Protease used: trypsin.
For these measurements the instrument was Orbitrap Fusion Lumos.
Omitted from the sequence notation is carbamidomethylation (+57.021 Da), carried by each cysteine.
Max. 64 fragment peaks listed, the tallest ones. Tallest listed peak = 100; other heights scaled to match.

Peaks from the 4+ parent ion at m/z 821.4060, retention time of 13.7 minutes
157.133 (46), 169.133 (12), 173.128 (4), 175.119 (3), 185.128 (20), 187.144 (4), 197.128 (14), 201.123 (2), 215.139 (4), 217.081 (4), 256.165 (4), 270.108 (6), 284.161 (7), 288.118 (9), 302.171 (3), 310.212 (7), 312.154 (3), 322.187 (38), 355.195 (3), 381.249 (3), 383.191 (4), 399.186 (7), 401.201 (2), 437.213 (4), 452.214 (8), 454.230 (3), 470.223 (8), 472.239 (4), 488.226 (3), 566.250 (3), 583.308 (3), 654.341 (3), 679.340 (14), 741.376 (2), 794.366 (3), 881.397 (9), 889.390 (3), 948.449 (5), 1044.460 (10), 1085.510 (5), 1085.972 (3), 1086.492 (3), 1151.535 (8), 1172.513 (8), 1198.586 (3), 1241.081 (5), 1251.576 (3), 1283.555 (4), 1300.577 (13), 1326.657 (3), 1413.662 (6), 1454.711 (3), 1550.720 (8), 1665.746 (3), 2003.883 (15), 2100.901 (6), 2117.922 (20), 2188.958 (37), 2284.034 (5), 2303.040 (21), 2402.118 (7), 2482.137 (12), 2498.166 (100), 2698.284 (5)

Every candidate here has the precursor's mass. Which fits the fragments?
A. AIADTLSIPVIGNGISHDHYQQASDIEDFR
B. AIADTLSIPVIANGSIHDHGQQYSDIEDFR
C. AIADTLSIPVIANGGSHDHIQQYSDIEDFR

C

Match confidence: firm
Identified fragments: 157.133 a_2, 169.133 PV-CO internal, 173.128 LS-CO internal, 175.119 y_1, 185.128 b_2, 187.144 TL-CO internal, 197.128 PV internal, 201.123 LS internal, 215.139 TL internal, 217.081 DT internal, 256.165 b_3, 270.108 ADT-H2O internal, 284.161 TLS-H2O internal, 288.118 ADT internal, 302.171 TLS internal, 310.212 IPV internal, 322.187 y_2, 381.249 PVIA internal, 401.201 IADT internal, 437.213 y_3, 454.230 b_5-H2O, 472.239 b_5, 566.250 y_4, 654.341 b_7-H2O, 679.340 y_5, 794.366 y_6, 881.397 y_7, 1044.460 y_8, 1085.972 y_19-H2O++, 1151.535 y_20++, 1172.513 y_9, 1241.081 y_22-NH3++, 1283.555 y_10-NH3, 1300.577 y_10, 1413.662 y_11, 1550.720 y_12, 1665.746 y_13, 2003.883 y_17, 2100.901 y_18-NH3, 2117.922 y_18, 2188.958 y_19, 2284.034 y_20-H2O, 2498.166 y_22, 2698.284 y_24